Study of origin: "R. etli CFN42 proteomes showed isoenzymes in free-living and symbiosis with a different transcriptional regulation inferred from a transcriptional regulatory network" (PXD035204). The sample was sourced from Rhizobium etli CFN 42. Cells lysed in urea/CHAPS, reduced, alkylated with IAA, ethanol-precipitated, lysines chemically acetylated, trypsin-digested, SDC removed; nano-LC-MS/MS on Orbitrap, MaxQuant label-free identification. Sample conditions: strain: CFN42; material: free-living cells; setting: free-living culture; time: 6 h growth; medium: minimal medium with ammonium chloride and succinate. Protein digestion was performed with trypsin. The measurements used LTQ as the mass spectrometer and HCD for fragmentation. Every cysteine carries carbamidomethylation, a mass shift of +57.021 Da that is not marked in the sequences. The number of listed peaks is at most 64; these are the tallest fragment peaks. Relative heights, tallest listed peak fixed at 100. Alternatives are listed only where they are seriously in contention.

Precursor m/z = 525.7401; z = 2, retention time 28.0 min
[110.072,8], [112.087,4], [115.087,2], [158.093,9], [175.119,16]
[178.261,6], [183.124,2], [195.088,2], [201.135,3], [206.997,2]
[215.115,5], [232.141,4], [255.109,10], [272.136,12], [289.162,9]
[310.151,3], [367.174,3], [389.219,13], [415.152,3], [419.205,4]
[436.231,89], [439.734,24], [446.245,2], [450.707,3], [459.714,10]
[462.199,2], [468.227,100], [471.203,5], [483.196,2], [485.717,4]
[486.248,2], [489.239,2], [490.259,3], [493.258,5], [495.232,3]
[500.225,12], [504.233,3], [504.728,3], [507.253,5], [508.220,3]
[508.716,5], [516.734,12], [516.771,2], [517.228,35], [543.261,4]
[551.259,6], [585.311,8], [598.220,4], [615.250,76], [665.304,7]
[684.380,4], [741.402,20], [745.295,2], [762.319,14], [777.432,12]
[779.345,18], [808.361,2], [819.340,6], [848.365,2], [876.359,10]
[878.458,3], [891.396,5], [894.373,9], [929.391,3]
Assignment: DRNNDFGGR (0.99)
Modifications: none
Molecular formula: C41H63N17O16
Theoretical neutral mass: 1049.4639 Da
Bond coverage: 8 of 8
From protein: Hypothetical conserved protein (RHE_CH01998, Q2K8Q3)
Protein positions: 161-169
Precursor neutral mass: 1049.466 Da
Residues the ladder does not order: none
Assignments: {"112.087": "Imm-R-NH3", "158.093": "y1-NH3", "175.119": "y1", "215.115": "y2-NH3", "232.141": "y2", "255.109": "b2-NH3", "272.136": "b2", "289.162": "y3", "419.205": "y4-NH3", "436.231": "y4", "459.714": "y8-NH3²⁺", "468.227": "y8²⁺", "483.196": "b4-NH3", "500.225": "b4", "516.734": "precursor-H2O²⁺", "517.228": "precursor-NH3²⁺", "551.259": "y5", "598.220": "b5-NH3", "615.250": "b5", "665.304": "y6", "745.295": "b6-NH3", "762.319": "b6", "779.345": "y7", "819.340": "b7", "848.365": "a8", "876.359": "b8"}
Probably co-isolated: ATHGVSVSHR (2+, m/z 525.78): b3 310.151, b4 367.174, y5 585.311, y6 684.380, y7 741.402, y8 878.458